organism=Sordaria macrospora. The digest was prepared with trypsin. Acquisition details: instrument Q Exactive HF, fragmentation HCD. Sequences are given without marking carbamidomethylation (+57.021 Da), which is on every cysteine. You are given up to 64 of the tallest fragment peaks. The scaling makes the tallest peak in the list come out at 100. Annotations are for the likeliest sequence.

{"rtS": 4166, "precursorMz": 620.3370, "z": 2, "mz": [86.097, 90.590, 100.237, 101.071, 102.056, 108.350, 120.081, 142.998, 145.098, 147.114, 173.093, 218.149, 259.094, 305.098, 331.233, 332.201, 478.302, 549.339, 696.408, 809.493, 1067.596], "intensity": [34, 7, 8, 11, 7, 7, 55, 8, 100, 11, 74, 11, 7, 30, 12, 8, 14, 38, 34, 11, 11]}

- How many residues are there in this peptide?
  It has 11 residues.

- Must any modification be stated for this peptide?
  None to report.

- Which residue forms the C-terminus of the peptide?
  Lysine, written K.

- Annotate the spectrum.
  [(147.114, "y1"), (218.149, "y2"), (331.233, "y3"), (478.302, "y4"), (549.339, "y5"), (696.408, "y6"), (809.493, "y7"), (1067.596, "y9"), (173.093, "b2"), (145.098, "a2"), (259.094, "int. EE"), (86.097, "imm(L/I)"), (102.056, "imm(E)"), (120.081, "imm(F)")]

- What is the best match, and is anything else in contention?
  TAEELFAFLAK [almost certain, 99%]